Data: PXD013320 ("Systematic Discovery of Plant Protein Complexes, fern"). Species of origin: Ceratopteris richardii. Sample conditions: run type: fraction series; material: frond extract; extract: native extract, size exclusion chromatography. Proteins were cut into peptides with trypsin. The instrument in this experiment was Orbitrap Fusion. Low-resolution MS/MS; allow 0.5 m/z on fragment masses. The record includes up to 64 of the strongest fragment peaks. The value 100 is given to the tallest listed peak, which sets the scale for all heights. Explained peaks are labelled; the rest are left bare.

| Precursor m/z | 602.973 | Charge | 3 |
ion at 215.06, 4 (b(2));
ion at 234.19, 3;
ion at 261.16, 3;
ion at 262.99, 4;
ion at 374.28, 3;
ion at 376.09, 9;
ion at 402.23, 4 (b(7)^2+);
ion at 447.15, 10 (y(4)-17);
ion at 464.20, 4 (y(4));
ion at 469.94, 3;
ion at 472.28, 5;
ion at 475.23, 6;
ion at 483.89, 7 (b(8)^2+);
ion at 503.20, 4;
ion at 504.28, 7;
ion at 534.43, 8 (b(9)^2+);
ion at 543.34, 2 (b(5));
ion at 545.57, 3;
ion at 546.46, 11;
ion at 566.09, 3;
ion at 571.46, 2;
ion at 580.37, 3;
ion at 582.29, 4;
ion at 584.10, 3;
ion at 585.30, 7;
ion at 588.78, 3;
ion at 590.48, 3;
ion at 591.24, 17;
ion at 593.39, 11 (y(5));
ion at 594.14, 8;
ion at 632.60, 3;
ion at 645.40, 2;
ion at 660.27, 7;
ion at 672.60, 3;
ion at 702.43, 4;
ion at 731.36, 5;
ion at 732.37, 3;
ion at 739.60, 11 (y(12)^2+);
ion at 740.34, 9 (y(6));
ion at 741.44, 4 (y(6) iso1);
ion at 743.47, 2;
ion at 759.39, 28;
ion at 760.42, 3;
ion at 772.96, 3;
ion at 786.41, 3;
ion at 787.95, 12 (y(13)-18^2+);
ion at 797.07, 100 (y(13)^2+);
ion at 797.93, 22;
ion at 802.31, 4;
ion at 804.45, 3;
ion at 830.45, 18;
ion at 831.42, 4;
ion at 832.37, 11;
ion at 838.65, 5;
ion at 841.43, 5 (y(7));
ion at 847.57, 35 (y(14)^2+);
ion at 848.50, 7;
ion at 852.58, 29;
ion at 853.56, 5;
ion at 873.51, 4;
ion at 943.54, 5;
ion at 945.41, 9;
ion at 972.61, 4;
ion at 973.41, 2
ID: LTDGRPYYTFEFVAK
Reliability: secure
Modifications: none
Molecular formula: C86H123N19O24
Monoisotopic mass: 1805.8988 Da
Intensity explained: 42%
Protein match: PsbP C-terminal domain-containing protein (KP509_07G044500, A0A8T2UBU5)
Protein positions: 168-182
Stretches of unproven order: G4-R5, P6-Y7, F12-K15